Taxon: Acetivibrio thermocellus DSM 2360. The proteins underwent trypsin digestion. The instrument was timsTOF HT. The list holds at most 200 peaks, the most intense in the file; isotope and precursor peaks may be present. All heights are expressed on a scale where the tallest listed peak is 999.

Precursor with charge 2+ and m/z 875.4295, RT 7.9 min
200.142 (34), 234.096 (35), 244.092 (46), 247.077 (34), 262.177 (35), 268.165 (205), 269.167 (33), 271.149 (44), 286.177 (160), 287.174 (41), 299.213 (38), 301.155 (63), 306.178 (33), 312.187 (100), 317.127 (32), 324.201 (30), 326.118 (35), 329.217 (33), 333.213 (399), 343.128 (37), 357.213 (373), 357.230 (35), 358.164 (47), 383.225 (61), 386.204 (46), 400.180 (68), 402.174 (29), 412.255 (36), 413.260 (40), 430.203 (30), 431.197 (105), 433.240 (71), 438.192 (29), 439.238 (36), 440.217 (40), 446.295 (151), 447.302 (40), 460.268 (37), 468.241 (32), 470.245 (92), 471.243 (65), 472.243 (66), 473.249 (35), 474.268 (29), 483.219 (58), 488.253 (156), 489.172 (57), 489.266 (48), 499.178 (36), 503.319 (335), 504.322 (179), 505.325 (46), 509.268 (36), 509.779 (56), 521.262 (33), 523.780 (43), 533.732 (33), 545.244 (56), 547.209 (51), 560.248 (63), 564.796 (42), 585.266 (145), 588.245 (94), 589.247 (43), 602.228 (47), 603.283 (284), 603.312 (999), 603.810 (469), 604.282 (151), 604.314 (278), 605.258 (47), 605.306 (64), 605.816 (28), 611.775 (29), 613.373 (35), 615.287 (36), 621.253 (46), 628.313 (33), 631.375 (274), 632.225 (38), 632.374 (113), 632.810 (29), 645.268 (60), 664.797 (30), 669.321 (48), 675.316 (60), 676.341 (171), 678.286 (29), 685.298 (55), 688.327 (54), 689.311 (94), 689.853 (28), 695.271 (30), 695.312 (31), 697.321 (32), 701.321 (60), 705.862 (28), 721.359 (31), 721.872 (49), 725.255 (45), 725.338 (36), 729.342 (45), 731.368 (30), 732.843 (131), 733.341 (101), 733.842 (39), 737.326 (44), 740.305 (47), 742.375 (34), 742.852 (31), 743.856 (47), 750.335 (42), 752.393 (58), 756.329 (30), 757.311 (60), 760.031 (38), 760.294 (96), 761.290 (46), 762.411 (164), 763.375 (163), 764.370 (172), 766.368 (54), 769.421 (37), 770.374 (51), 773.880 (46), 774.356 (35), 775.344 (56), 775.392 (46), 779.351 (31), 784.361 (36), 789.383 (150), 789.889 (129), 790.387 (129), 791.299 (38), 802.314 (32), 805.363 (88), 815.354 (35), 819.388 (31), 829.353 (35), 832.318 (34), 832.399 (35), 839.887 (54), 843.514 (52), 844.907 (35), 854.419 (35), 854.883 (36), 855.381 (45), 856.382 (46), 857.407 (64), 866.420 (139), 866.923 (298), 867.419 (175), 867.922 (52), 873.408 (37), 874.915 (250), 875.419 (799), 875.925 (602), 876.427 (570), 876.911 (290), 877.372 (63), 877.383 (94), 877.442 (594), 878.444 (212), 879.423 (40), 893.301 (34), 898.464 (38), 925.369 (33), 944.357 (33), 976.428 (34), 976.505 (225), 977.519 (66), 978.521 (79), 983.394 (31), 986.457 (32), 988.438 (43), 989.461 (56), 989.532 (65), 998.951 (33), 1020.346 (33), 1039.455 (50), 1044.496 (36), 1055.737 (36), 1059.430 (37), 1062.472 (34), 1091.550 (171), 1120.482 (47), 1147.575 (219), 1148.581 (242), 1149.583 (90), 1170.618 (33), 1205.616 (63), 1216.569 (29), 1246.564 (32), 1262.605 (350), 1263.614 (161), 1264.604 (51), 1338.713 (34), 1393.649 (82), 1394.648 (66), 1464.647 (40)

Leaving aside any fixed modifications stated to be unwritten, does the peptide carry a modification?
Negative.

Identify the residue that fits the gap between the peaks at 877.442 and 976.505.
The difference is 99.063, which corresponds to valine (V), residue mass 99.068.

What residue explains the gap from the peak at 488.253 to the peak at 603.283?
The gap amounts to 115.030; the matching residue is aspartate (D) at residue mass 115.027.

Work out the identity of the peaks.
- y3, 333.213
- y4, 446.295
- y5, 503.319
- y6, 631.375
- y7, 762.411
- y8, 877.442
- y9, 976.505
- y11, 1147.575
- y12, 1262.605
- y13, 1393.649
- y13²⁺, 697.321
- y14²⁺, 732.843
- y15²⁺, 789.383
- b3, 286.177
- b4, 357.213
- b5, 488.253
- b6, 603.283
- b8, 774.356
- b9, 873.408
- b10, 988.438
- y6-H2O, 613.373
- y13-H2O²⁺, 688.327
- b3-H2O, 268.165
- b5-H2O, 470.245
- b6-H2O, 585.266
- b8-H2O, 756.329
- b8-NH3, 757.311
- b9-NH3, 856.382
- a4, 329.217
- parent-H2O²⁺, 866.420
- parent-NH3²⁺, 866.923
- internal-MQG, 317.127
- internal-QGLS, 386.204
- internal-LAMD, 431.197
- b3-H2O iso1, 269.167
- y4 iso1, 447.302
- y5 iso1, 504.322
- y5 iso2, 505.325
- b6 iso1, 604.282
- y6 iso1, 632.374
- y14²⁺ iso1, 733.341
- y14²⁺ iso2, 733.842
- y15²⁺ iso1, 789.889
- y15²⁺ iso2, 790.387
- parent-NH3²⁺ iso1, 867.419
- parent-NH3²⁺ iso2, 867.922
- y8 iso1, 878.444
- y11 iso1, 1148.581
- y11 iso2, 1149.583
- y12 iso1, 1263.614
- y13 iso1, 1394.648

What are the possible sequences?
ATLAMDGNVDMQGLSVK [confident]

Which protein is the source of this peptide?
Copper amine oxidase-like domain-containing protein (Cthe_1912, A3DGQ2), residues 94 to 110.

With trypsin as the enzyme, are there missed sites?
None present.

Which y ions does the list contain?
y3, y4, y5, y6, y7, y8, y9, y11, y12, y13, y14 and y15.